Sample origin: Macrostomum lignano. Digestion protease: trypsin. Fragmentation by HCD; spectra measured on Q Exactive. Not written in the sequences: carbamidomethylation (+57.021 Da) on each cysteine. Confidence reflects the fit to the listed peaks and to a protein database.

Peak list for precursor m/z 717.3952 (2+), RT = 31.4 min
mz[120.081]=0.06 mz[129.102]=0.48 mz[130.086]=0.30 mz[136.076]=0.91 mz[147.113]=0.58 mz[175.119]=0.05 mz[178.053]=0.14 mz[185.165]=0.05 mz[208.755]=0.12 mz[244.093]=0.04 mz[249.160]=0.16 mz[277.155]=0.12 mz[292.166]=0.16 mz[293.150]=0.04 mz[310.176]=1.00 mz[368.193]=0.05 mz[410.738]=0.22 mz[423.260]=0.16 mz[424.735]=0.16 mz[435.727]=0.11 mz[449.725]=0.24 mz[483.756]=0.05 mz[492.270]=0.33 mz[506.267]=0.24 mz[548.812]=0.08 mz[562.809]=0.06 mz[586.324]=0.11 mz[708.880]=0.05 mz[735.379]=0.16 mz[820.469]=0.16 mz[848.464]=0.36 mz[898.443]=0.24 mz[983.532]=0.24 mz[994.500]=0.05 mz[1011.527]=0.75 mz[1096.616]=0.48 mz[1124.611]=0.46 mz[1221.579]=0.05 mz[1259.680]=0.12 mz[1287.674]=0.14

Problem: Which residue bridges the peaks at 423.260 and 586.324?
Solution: Observed 163.064, residue mass 163.063, matched to tyrosine (Y).

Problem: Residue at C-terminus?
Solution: That is lysine (K).

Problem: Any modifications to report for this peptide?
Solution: Modifications to report: none.

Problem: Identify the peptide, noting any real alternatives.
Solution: RKESYAIYIYK
Assignment confidence: 99%

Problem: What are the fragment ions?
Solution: 147.113 is y1 +K, 310.176 is y2 +Y, 423.260 is y3 +I, 586.324 is y4 +Y, 735.379 is b6, 368.193 is b6^2, 848.464 is b7 +I, 424.735 is b7^2, 1011.527 is b8 +Y, 506.267 is b8^2, 1124.611 is b9 +I, 562.809 is b9^2, 1287.674 is b10 +Y, 129.102 is y1-H2O, 130.086 is y1-NH3, 292.166 is y2-H2O, 293.150 is y2-NH3, 994.500 is b8-NH3, 820.469 is a7, 983.532 is a8, 1096.616 is a9, 1259.680 is a10, 708.880 is prec-NH3^2, 249.160 is IY-CO internal, 277.155 is IY internal, 136.076 is Y immonium